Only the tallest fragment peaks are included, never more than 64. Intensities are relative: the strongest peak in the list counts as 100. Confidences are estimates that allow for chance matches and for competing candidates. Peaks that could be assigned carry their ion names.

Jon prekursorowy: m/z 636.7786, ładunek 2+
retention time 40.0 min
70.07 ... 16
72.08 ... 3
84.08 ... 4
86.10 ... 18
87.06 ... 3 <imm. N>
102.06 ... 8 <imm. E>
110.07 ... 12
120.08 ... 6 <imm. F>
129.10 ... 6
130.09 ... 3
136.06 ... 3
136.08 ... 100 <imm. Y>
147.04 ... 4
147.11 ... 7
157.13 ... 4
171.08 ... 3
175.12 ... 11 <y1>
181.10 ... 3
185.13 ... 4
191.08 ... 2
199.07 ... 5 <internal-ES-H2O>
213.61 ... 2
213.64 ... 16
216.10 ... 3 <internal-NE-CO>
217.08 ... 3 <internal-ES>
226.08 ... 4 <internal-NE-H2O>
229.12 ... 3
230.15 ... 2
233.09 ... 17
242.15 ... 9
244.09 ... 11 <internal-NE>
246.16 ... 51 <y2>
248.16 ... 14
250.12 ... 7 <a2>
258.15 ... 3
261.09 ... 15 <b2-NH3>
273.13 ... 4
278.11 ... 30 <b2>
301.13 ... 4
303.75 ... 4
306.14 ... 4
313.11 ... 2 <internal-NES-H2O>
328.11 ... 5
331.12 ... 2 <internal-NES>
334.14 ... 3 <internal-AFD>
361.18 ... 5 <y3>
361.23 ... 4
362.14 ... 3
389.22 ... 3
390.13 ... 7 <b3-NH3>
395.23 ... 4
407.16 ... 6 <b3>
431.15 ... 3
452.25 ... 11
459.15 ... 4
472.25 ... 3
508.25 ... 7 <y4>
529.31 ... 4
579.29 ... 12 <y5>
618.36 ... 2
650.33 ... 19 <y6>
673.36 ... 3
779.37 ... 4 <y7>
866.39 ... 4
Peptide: YNESEAAFDAR, very strong, 99%
Chemical formula: C54H77N15O21
Precursor mass error: +0.6 ppm
Cleavages seen: 9 of 10
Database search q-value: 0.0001
From protein: ABC-type quaternary amine transporter (FTRO_0050900, A0A3F3H3T1)
Protein's organism: Fructobacillus tropaeoli
Precursor neutral mass: 1271.543 Da

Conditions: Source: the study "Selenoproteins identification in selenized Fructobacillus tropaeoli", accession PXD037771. Sample source (organism): Fructobacillus tropaeoli. Recorded for this sample: strain: CRL 2034; material: cell-free extract; medium: MRSf; time: 24 h growth; extract: size-exclusion chromatography selenium peak fraction, trypsin digest. The proteins were cleaved with trypsin. Mass spectrometer Q Exactive HF, fragmentation HCD.